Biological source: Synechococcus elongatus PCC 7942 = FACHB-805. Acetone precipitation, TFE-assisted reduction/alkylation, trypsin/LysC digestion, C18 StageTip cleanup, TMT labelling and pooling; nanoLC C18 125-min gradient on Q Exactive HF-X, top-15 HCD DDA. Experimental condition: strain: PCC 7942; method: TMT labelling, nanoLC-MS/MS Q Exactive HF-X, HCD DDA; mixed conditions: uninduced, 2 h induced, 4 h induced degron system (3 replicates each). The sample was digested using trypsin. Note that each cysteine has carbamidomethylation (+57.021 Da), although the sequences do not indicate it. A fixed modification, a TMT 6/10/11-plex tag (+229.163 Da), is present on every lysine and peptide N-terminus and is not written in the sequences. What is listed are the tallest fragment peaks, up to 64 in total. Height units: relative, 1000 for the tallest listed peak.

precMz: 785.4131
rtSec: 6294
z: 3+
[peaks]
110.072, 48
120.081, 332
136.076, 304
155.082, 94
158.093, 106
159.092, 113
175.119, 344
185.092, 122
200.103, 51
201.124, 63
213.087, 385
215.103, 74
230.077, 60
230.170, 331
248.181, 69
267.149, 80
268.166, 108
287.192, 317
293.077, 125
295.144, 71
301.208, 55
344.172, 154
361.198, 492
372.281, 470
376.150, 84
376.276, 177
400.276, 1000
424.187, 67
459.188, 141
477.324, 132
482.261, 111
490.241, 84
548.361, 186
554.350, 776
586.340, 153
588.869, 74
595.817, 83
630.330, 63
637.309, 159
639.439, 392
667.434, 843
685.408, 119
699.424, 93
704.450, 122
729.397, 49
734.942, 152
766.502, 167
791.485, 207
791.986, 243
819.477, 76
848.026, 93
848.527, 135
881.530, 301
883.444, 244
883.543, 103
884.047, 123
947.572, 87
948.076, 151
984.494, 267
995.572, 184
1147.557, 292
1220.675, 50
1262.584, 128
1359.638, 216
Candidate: GIPGLVDNPDYTVFFEWR (probable, 90%)
Modifications: only the fixed ones
Elemental formula: C109[13C]4H161N24[15N]O30
Precursor error: +9.7 ppm
Intensity explained: 75%
Backbone bonds with an ion: 15 of 17
Fragment ions:
* 400.276 = b2
* 667.434 = b5
* 554.350 = b4
* 361.198 = y2
* 372.281 = a2
* 639.439 = a5
* 213.087 = int PD
* 175.119 = y1
* 120.081 = imm. F
* 230.170 = whole tag
* 287.192 = b1
* 136.076 = imm. Y
* 881.530 = b7
* 1147.557 = y8
* 984.494 = y7
* 883.444 = y6
* 1359.638 = y10
* 995.572 = b8
* 766.502 = b6
* 637.309 = y4
* 344.172 = y2-NH3
* 1262.584 = y9
* 185.092 = int PD-CO
* 159.092 = imm. W
* 482.261 = int PGLVD
* 268.166 = int IPG
* 158.093 = y1-NH3
* 155.082 = int PG
* 376.150 = int PDY
* 490.241 = y3
* 267.149 = int FF-CO
* 215.103 = int VD
* 295.144 = int FF
* 424.187 = int FFE
* 201.124 = int TV
* 230.077 = int DN
Likely interfering peptide: AIGDLPSKEVLIAQIAGAINGVATK (4+), giving y1 376.276, y2 477.324, y3 548.361, b4 586.340, b5 699.424, y5 704.450